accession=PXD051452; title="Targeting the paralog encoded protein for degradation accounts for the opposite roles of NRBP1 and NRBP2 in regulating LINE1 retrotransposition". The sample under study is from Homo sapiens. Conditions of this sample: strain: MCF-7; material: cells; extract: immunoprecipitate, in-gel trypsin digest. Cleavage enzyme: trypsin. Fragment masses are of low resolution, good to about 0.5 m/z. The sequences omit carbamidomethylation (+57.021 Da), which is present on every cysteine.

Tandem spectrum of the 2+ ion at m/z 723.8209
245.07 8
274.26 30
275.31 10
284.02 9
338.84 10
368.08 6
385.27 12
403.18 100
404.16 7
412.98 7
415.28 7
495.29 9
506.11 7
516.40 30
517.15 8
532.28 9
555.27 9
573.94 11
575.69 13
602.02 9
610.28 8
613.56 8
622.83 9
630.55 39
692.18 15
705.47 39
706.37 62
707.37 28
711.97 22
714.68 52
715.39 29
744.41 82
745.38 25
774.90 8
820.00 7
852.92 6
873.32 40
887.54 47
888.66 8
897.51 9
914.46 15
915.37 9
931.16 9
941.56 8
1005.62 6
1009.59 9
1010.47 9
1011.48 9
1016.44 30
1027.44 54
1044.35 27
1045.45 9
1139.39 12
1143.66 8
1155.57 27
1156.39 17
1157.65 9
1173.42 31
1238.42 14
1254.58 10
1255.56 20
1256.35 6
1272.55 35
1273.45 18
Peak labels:
274.26	y2
403.18	y3
516.40	y4
744.41	y6
873.32	y7
1016.44	y8
1044.35	b9
1173.42	b10
1272.55	b11
385.27	y3-H2O
284.02	b3-H2O
412.98	b4-H2O
1254.58	b11-H2O
1255.56	b11-NH3
714.68	precursor-H2O++
404.16	y3 M+1
745.38	y6 M+1
1045.45	b9 M+1
1273.45	b11 M+1
Proposed peptide: GEDEE[+14.0157]ENNLEVR [65%]; GEDEEE[+14.0157]NNLEVR [20%]
These differ only in where the modification sits.
Source protein: Dolichyl-diphosphooligosaccharide--protein glycosyltransferase subunit 1 (RPN1, P04843) | Taxon: Homo sapiens